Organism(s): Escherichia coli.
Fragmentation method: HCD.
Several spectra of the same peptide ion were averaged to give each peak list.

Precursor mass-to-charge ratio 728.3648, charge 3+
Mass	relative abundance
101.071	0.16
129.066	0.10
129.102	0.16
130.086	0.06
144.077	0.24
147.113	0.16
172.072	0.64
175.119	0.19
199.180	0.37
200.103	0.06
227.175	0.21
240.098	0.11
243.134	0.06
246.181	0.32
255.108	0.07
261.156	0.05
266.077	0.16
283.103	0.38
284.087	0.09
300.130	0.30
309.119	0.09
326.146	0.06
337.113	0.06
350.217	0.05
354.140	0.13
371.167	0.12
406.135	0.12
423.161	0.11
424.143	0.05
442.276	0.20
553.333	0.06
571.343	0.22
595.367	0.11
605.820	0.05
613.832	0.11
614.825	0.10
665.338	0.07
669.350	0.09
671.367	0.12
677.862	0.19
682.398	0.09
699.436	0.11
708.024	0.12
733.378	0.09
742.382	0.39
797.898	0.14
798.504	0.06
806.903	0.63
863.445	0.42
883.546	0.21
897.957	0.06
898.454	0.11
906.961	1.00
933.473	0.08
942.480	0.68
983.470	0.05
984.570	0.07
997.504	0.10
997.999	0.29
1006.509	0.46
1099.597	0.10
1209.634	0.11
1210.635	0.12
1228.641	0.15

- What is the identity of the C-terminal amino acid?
  R, that is, arginine.

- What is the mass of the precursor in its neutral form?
  In daltons, 2182.073, from (m/z − 1.00728) × 3.

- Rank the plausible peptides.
  (carb)-QQASLEEQNNDALSPAIRR
Assignment confidence: very high, 99%

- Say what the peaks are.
  101.071 is immonium Q | 144.077 is a1 | 172.072 is b1 | 175.119 is y1 | 200.103 is internal-QA | 243.134 is internal-LE | 283.103 is b2-NH3 | 300.130 is b2 | 350.217 is y6^2 | 354.140 is b3-NH3 | 371.167 is b3 | 442.276 is y8^2 | 595.367 is y5-NH3 | 613.832 is y11^2 | 669.350 is y12-NH3^2 | 677.862 is y12^2 | 682.398 is y6-NH3 | 733.378 is y13-H2O^2 | 742.382 is y13^2 | 797.898 is y14-H2O^2 | 806.903 is y14^2 | 863.445 is y15^2 | 883.546 is y8 | 897.957 is y16-H2O^2 | 898.454 is y16-NH3^2 | 906.961 is y16^2 | 933.473 is y17-H2O^2 | 942.480 is y17^2 | 997.504 is y18-H2O^2 | 997.999 is y18-NH3^2 | 1006.509 is y18^2 | 1209.634 is y11-NH3 | 1210.635 is y11-NH3+i

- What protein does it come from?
  Dihydrolipoyllysine-residue succinyltransferase component of 2-oxoglutarate dehydrogenase complex (sucB, P0AFG6), residues 102 to 120.